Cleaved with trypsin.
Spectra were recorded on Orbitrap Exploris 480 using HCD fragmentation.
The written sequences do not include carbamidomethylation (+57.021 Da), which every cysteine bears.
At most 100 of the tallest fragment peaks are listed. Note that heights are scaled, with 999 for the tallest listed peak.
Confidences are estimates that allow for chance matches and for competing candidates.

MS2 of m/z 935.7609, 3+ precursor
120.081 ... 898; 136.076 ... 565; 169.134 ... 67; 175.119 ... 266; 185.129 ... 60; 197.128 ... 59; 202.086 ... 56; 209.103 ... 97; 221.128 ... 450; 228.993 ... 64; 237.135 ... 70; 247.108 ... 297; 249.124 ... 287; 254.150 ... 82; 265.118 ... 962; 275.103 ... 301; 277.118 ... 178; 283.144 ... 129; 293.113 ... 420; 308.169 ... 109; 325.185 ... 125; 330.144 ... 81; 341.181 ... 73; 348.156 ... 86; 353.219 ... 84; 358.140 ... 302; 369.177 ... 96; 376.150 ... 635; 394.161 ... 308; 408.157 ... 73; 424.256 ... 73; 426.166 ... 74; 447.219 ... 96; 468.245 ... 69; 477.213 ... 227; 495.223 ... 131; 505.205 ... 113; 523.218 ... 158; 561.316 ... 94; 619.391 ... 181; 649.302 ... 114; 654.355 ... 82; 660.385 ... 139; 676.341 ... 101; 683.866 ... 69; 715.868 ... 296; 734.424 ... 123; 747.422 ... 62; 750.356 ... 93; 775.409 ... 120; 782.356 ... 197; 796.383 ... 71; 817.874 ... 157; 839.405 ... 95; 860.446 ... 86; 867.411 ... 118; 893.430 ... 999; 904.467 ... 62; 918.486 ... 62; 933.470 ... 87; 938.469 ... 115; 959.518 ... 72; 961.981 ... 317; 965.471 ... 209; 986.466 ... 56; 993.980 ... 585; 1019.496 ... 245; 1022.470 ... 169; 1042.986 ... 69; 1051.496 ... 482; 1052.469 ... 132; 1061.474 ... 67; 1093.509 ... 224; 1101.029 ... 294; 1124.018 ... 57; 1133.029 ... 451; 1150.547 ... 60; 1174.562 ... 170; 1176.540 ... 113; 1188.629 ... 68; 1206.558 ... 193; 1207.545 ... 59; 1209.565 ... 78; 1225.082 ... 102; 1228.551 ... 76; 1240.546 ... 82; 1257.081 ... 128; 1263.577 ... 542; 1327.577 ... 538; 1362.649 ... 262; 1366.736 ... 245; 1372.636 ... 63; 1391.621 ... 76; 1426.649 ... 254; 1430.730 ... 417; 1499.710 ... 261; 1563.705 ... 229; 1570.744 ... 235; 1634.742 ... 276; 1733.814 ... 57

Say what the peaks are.
y7 893.430, a2 265.118, immonium F 120.081, b3-H2O 376.150, y18 2+ 993.980, immonium Y 136.076, y11-CH4SO 1263.577, y11 1327.577, y19 2+ 1051.496, y20 2+ 1133.029, TF-CO internal 221.128, b2 293.113, y18-CH4SO 2+ 961.981, b3 394.161, b2-H2O 275.103, y20-CH4SO 2+ 1101.029, TF internal 249.124, y14 1634.742, y1 175.119, y12-CH4SO 1362.649, y13-CH4SO 1499.710, y12 1426.649, y19-CH4SO 2+ 1019.496, y14-CH4SO 1570.744, y13 1563.705, y9 1093.509, y17 2+ 965.471, y13 2+ 782.356, y21 2+ 1206.558, y21-CH4SO 2+ 1174.562, y8 1022.470, b4-H2O 523.218, y14 2+ 817.874, y22 2+ 1257.081, y15 2+ 867.411, y5 649.302, y10-CH4SO 1176.540, VAH internal 308.169, y22-CH4SO 2+ 1225.082, AH internal 209.103, DGPV internal 369.177, y7 2+ 447.219, y13-CH4SO 2+ 750.356, y17-CH4SO 2+ 933.470, GPVV internal 353.219, GPV internal 254.150, y10 1240.546, FYD internal 426.166, y6 796.383, HV internal 237.135, y19-NH3 2+ 1042.986, PV-CO internal 169.134, PV internal 197.128, y15 1733.814, y20-H2O 2+ 1124.018

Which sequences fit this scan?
{"EYTFYDGPVVAHVSM[Oxidation]AEPFCNSLR": 0.99}

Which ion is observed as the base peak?
m/z 893.430 corresponds to y7, i.e. the last 7 residues (PFCNSLR), charge 1+.